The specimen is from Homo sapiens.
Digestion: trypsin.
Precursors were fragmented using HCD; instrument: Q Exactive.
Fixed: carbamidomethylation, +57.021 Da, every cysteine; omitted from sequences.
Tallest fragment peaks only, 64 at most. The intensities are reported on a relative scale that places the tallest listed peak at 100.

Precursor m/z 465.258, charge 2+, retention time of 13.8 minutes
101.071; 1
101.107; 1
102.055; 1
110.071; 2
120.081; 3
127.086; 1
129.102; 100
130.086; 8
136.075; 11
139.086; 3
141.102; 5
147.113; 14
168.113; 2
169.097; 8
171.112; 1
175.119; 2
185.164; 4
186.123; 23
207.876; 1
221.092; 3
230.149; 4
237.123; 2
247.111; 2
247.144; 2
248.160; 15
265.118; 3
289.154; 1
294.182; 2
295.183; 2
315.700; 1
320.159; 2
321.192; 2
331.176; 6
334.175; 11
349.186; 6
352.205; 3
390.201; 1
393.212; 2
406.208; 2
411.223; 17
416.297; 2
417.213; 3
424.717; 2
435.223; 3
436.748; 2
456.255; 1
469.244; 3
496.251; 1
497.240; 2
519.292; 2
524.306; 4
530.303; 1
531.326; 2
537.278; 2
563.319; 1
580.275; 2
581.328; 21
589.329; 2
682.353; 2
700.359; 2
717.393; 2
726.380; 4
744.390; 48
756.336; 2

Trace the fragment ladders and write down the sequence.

The precursor has m/z 465.258 and charge 2+, which gives a neutral mass of 928.501 Da.

Beginning at water plus a proton (19.018), read the y ions from the C-terminus:
y1 147.113: +128.095 = K
y2 248.160: +101.047 = T
y3 411.223: +163.063 = Y
y4 524.306: +113.083 = L/I
y5 581.328: +57.022 = G
y6 744.390: +163.062 = Y
The gap from the last y ion to the whole peptide (MH+) is 185.12, which corresponds to a mass that would fit G + K

Starting from a proton (1.007), the b series reads from the N-terminus:
b2 186.123: +185.116 = a mass that would fit G + K
b3 349.186: +163.063 = Y
b4 406.208: +57.022 = G
b5 519.292: +113.084 = L/I
b6 682.353: +163.061 = Y
MH+ - H2O - last b ion: 229.15 = a mass that would fit K + T

Sequence with mass gaps: <gap 185.116>YGLYTK. L stands for leucine or isoleucine, which have the same mass.

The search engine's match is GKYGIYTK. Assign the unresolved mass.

185.116 Da is GK, whose residues add up to 185.116.
Total: 928.502 Da calculated, 928.501 Da from the precursor.

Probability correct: 99%
Peak identities: y1 = 147.113; y2 = 248.160; y3 = 411.223; y4 = 524.306; y5 = 581.328; y6 = 744.390; y7(2+) = 436.748; b2 = 186.123; b3 = 349.186; b4 = 406.208; b5 = 519.292; b6 = 682.353; y1-H2O = 129.102; y1-NH3 = 130.086; y2-H2O = 230.149; y3-H2O = 393.212; y5-H2O = 563.319; y6-H2O = 726.380; b2-H2O = 168.113; b2-NH3 = 169.097; b3-H2O = 331.176; a3 = 321.192; prec-H2O(2+) = 456.255; int. GI = 171.112; int. YG = 221.092; int. YT-CO = 237.123; int. YT = 265.118; int. YGI = 334.175; int. GIYT = 435.223; int. YGIY = 497.240; imm. K = 101.107; imm. Y = 136.075